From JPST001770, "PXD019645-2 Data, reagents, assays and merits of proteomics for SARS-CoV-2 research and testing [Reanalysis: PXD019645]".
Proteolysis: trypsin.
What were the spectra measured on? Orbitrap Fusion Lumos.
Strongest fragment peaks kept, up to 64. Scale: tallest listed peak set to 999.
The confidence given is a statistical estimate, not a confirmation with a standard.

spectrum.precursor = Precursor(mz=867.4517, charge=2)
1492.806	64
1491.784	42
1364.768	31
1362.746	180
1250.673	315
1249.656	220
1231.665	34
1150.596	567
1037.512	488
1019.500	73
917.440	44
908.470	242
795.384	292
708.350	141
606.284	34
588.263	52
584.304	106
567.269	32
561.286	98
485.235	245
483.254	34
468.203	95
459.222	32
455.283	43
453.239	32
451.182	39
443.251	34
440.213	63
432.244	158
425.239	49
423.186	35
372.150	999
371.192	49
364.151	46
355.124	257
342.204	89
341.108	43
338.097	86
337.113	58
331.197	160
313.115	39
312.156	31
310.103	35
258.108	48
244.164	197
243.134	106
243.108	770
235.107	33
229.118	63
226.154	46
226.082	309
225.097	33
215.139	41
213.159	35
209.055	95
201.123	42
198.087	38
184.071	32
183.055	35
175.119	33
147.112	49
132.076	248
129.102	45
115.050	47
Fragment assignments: 147.112 y1, 244.164 y2, 331.197 y3, 432.244 y4, 561.286 y5, 708.350 y6, 795.384 y7, 908.470 y8, 1037.512 y9, 1150.596 y10, 1249.656 y11, 1362.746 y12, 1491.784 y13, 243.108 b2, 372.150 b3, 485.235 b4, 584.304 b5, 129.102 y1-18, 226.154 y2-18, 1019.500 y9-18, 225.097 b2-18, 226.082 b2-17, 355.124 b3-17, 468.203 b4-17, 201.123 int. IS, 213.159 int. IV, 215.139 int. EI-28, 235.107 int. SF, 243.134 int. EI, 258.108 int. QE, 342.204 int. EIV, 364.151 int. SFE, 371.192 int. QEI, 443.251 int. IEIS, 455.283 int. EIVI
Sequence: NQEIVIEISFETSPK
Confidence: 0.99
Not ruled out: n/a
Explained intensity: 78%; Cleavages seen: 13 of 14; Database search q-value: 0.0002